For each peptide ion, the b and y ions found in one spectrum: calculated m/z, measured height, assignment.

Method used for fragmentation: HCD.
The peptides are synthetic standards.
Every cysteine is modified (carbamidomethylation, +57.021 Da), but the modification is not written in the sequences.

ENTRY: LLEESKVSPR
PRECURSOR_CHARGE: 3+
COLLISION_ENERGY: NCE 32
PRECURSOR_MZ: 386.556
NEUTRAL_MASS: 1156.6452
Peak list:
175.12;44.4 <y1>
227.18;8.7 <b2>
272.17;21.9 <y2>
293.69;7.7 <y5++>
337.20;18.4 <y6++>
359.20;77.6 <y3>
401.72;8.4 <y7++>
458.27;100.0 <y4>
466.25;24.1 <y8++>
485.26;1.6 <b4>
522.79;25.6 <y9++>
572.29;0.8 <b5>
586.37;22.6 <y5>
673.40;48.7 <y6>
802.44;26.6 <y7>
931.48;6.7 <y8>

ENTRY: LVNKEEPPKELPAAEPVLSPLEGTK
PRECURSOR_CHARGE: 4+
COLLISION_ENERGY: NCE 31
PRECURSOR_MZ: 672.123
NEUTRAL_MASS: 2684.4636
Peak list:
147.11;3.8 <y1>
213.16;15.3 <b2>
248.16;2.2 <y2>
305.18;13.9 <y3>
322.68;17.0 <y6++>
327.20;7.4 <b3>
357.20;1.1 <b6++>
366.20;6.9 <y7++>
405.72;1.4 <b7++>
422.74;1.4 <y8++>
434.22;11.3 <y4>
455.30;5.4 <b4>
458.93;4.6 <b12+++>
472.28;0.7 <y9++>
482.60;2.1 <b13+++>
506.28;4.9 <b14+++>
520.80;97.1 <y10++>
547.31;6.5 <y5>
549.30;4.1 <b15+++>
581.65;1.8 <b16+++>
582.82;2.3 <b10++>
584.34;8.0 <b5>
639.36;15.1 <b11++>
644.36;71.4 <y6>
652.37;2.5 <b18+++>
681.38;2.2 <b19+++>
687.89;2.2 <b12++>
701.38;1.0 <y20+++>
713.38;56.8 <b6>
723.40;32.4 <b13++>
731.39;89.2 <y7>
758.92;34.5 <b14++>
810.44;10.3 <b7>
823.44;73.3 <b15++>
844.48;100.0 <y8>
871.97;3.2 <b16++>
907.49;2.9 <b8>
921.50;9.2 <b17++>
943.55;18.6 <y9>
1040.60;38.7 <y10>
1164.63;1.1 <b10>
1277.71;5.7 <b11>

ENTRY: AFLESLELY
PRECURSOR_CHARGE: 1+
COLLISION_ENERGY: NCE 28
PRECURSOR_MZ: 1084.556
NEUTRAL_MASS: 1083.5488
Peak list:
182.08;6.6 <y1>
219.11;22.0 <b2>
295.17;17.5 <y2>
332.20;43.3 <b3>
461.24;35.5 <b4>
548.27;47.2 <b5>
624.32;5.1 <y5>
661.36;49.2 <b6>
790.40;100.0 <b7>
903.48;34.7 <b8>